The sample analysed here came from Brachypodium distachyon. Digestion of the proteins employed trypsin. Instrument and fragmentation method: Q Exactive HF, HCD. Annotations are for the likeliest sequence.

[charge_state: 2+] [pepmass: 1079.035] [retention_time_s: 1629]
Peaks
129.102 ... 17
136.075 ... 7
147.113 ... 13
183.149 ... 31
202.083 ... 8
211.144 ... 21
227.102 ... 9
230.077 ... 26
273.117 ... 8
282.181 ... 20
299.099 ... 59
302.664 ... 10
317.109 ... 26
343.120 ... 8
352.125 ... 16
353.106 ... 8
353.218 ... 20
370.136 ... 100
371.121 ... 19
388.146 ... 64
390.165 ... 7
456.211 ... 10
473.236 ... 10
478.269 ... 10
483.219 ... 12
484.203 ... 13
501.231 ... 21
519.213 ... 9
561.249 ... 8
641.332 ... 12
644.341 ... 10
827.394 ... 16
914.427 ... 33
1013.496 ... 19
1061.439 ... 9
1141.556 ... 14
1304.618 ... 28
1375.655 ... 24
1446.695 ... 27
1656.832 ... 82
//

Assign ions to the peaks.
370.14 b4-H2O | 1656.83 y15 | 388.15 b4 | 299.10 b3-H2O | 914.43 y8 | 183.15 internal-LP-CO | 1304.62 y11 | 1446.70 y13 | 317.11 b3 | 230.08 b2 | 1375.66 y12 | 211.14 internal-LP | 501.23 b5 | 282.18 internal-ALP | 353.22 internal-PIAA | 1013.50 y9 | 371.12 b4-NH3 | 129.10 y1-H2O | 827.39 y7 | 1141.56 y10 | 484.20 b5-NH3 | 147.11 y1 | 641.33 y5 | 483.22 b5-H2O | 478.27 y4 | 473.24 a5 | 644.34 internal-PIAAYQ | 273.12 internal-NSA | 202.08 a2 | 136.08 immonium Y

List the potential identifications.
DNSALPIAAYQVSGEYSMIK
Estimated confidence: very strong
Not ruled out: none

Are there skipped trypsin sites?
No, none.

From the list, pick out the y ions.
y1, y4, y5, y7, y8, y9, y10, y11, y12, y13 and y15.